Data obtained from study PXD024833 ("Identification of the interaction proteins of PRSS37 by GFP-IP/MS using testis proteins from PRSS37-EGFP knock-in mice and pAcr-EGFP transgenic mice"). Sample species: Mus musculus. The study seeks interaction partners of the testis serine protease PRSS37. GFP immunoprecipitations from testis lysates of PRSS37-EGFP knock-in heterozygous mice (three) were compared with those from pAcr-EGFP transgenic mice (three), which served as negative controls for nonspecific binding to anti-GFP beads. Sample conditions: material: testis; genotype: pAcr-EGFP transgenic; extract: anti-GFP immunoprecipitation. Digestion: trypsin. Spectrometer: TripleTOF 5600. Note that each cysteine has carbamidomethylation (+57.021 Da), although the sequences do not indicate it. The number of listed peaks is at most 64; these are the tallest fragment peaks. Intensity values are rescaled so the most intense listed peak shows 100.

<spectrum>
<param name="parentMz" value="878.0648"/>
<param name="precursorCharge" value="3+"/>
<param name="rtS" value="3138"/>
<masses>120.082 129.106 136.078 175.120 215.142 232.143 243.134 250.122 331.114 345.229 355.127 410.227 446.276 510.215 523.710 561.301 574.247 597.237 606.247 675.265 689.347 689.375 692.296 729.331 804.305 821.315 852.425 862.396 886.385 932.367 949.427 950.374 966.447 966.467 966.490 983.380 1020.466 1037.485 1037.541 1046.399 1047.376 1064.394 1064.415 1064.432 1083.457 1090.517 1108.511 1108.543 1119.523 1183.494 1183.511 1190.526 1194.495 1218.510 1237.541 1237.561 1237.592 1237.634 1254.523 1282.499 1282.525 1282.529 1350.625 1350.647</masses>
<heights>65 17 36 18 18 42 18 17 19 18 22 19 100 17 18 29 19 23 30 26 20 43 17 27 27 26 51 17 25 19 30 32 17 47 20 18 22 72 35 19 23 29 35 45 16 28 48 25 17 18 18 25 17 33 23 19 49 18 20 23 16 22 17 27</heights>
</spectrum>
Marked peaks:
m/z 175.120: y1
m/z 232.143: y2
m/z 345.229: y3
m/z 446.276: y4
m/z 561.301: y5
m/z 689.347: y6
m/z 852.425: y7
m/z 966.467: y8
m/z 1037.485: y9
m/z 1108.543: y10
m/z 1237.592: y11
m/z 1350.647: y12
m/z 692.296: b5
m/z 821.315: b6
m/z 950.374: b7
m/z 1064.415: b8
m/z 606.247: b9++
m/z 1282.525: b10
m/z 949.427: y8-NH3
m/z 1020.466: y9-NH3
m/z 1090.517: y10-H2O
m/z 675.265: b5-NH3
m/z 804.305: b6-NH3
m/z 932.367: b7-H2O
m/z 1046.399: b8-H2O
m/z 1047.376: b8-NH3
m/z 523.710: b8-H2O++
m/z 597.237: b9-H2O++
m/z 1254.523: a10
m/z 215.142: int. TI
m/z 243.134: int. LE
m/z 120.082: F immonium
m/z 136.078: Y immonium
Best hit: QM(+15.99)REMEENFALEAANYQDTIGR
Probability: 60%
Competing matches: QMREM(+15.99)EENFALEAANYQDTIGR, probability 35%
Protein's organism: Mus musculus | Precursor neutral mass: 2631.173 Da